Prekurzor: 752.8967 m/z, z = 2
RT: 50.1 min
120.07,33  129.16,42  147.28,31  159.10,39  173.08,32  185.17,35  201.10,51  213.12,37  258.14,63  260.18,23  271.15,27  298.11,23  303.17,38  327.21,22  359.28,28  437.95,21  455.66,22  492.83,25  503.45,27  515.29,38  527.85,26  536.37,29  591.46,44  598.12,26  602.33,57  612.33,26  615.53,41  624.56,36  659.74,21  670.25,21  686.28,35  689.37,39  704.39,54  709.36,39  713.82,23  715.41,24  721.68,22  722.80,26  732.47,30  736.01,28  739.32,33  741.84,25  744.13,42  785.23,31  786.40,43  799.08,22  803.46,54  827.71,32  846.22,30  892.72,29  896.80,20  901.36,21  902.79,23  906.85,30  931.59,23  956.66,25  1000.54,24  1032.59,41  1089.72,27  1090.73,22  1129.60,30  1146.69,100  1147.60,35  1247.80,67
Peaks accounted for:
| m/z | ion |
|---|---|
| 147.28 | y(1) |
| 260.18 | y(2) |
| 591.46 | y(5) |
| 704.39 | y(6) |
| 803.46 | y(7) |
| 931.59 | y(8) |
| 1032.59 | y(9) |
| 1089.72 | y(10) |
| 1146.69 | y(11) |
| 1247.80 | y(12) |
| 624.56 | y(12)^2 |
| 709.36 | y(14)^2 |
| 159.10 | b(2) |
| 258.14 | b(3) |
| 359.28 | b(4) |
| 129.16 | y(1)-H2O |
| 536.37 | y(10)-H2O^2 |
| 1129.60 | y(11)-NH3 |
| 744.13 | p-H2O^2 |
| 1090.73 | y(10) isotope |
| 1147.60 | y(11) isotope |
Matches:
  SAVTGGTQVLSDEIK - firm, 99%
Backbone bonds with an ion: 12 of 14
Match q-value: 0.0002
Protein: Potassium-transporting ATPase ATP-binding subunit (kdpB, B7L1N1)
Organism: Methylorubrum extorquens

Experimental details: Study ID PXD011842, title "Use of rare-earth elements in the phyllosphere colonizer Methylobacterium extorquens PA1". The origin of the sample is Methylorubrum extorquens PA1. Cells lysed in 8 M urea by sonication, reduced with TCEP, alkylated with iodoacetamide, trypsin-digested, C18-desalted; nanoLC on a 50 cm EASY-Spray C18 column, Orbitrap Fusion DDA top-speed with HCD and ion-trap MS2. The protease here was trypsin. Instrument used: Orbitrap Fusion. Fragmentation used: HCD. Fragment masses are of low resolution, good to about 0.5 m/z.